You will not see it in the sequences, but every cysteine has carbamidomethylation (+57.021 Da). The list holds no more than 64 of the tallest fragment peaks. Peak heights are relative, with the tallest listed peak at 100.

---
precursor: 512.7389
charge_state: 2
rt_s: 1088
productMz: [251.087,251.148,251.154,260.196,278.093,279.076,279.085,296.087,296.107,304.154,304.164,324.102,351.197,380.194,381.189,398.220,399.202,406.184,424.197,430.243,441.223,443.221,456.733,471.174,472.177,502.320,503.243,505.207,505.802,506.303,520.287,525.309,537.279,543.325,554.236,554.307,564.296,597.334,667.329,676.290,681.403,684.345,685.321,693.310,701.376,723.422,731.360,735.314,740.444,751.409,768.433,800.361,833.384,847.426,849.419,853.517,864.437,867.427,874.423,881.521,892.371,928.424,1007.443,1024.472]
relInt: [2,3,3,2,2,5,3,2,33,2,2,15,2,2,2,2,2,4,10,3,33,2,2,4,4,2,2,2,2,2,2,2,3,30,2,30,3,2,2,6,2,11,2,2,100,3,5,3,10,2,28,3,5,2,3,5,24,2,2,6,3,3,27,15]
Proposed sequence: CYFLHER
Match confidence: 0.99
Modifications: only the fixed ones
Formula: C46H65N13O12S
Intensity explained: 57%
Backbone bonds with an ion: 5 of 6
Measured neutral mass: 1023.463 Da
Fragment annotation: 296.107 a2, 304.164 y2, 324.102 b2, 351.197 y5^2, 380.194 internal LHE, 398.220 internal FLH, 424.197 y3-NH3, 441.223 y3, 471.174 b3, 537.279 y4-NH3, 554.307 y4, 684.345 y5-NH3, 701.376 y5, 847.426 y6-NH3, 864.437 y6, 1024.472 prec

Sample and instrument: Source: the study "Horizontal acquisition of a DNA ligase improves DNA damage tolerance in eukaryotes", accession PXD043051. Sample from Adineta vaga. Sample details: material: whole animal soluble protein extract. Peptides were generated by digestion with trypsin. The measurements were made on timsTOF Pro.